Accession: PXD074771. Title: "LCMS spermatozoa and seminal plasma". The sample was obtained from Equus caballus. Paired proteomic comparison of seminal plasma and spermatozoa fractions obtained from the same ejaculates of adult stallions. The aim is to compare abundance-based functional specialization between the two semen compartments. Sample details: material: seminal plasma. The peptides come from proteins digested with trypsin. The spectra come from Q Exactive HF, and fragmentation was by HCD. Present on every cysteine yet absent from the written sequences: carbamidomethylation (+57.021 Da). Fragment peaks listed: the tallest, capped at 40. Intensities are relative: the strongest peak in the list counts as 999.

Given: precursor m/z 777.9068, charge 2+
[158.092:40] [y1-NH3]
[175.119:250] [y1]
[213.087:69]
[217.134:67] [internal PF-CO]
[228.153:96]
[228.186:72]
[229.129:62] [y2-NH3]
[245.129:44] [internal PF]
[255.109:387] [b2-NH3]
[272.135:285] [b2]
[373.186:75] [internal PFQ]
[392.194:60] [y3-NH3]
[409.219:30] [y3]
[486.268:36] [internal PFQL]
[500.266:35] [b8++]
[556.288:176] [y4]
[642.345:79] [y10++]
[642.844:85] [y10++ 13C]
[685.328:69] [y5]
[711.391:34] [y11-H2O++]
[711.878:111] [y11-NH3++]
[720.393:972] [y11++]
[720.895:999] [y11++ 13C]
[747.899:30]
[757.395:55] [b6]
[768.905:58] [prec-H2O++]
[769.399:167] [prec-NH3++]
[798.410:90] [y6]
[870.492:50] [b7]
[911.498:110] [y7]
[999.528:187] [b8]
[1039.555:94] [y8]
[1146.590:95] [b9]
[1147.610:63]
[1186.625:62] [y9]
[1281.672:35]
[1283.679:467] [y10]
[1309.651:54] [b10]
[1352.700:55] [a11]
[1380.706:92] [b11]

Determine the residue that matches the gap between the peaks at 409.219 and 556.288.
gap=147.069; residue=phenylalanine (F); residue mass=147.068

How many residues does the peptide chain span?
Residue count: 12.

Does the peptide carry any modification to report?
Negative.

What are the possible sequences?
DRPFQLLEFYAR (almost certain, 99%)

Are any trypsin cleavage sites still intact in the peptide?
No site was missed.

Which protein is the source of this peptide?
Lipocalin/cytosolic fatty-acid binding domain-containing protein (LOC100053601, A0A5F5PQP7), residues 178 to 189; the same sequence is also encoded elsewhere (other genes: 1).

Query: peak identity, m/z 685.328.
m/z 685.328 is labelled y5, which refers to the last 5 residues (EFYAR), charge 1+.

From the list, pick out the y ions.
y1, y3, y4, y5, y6, y7, y8, y9, y10 and y11.